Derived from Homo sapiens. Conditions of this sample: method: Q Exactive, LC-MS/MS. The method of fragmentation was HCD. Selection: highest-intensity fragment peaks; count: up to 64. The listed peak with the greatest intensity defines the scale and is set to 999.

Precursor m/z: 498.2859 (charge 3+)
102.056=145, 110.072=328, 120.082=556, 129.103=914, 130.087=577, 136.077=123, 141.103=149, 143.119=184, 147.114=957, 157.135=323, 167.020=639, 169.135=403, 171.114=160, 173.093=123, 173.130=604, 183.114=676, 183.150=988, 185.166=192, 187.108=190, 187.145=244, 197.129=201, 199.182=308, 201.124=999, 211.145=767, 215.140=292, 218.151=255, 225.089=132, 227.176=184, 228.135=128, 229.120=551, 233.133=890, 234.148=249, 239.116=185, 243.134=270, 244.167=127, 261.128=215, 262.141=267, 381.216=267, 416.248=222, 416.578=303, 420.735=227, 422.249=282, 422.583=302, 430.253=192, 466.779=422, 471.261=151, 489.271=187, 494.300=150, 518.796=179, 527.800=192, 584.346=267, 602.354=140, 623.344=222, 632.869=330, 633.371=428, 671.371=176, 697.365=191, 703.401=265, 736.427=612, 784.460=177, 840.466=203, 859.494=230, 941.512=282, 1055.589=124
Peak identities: y1 +K = 147.114 | y2 +D = 262.141 | y4 +NL = 489.271 | y5 +L = 602.354 | y6 +T = 703.401 | y7 +H = 840.466 | y7^2 = 420.735 | y8 +T = 941.512 | y8^2 = 471.261 | y9^2 +I = 527.800 | y10^2 +L = 584.346 | y11^2 +P = 632.869 | y11^3 = 422.249 | b2 +LD = 229.120 | y1-H2O = 129.103 | y1-NH3 = 130.087 | y9-H2O^2 = 518.796 | a2 = 201.124 | imm H = 110.072 | y11^3 M+1 = 422.583 | y11^2 M+1 = 633.371
First choice: LDPLITHTLNLDK (99%)
Chemical formula: C67H113N17O21 | Calculated mass: 1491.8297 Da | Intensity explained: 38% | Bonds covered: 10 of 12 | Source protein: Alcohol dehydrogenase 6 (ADH6, P28332) | Location: 343-355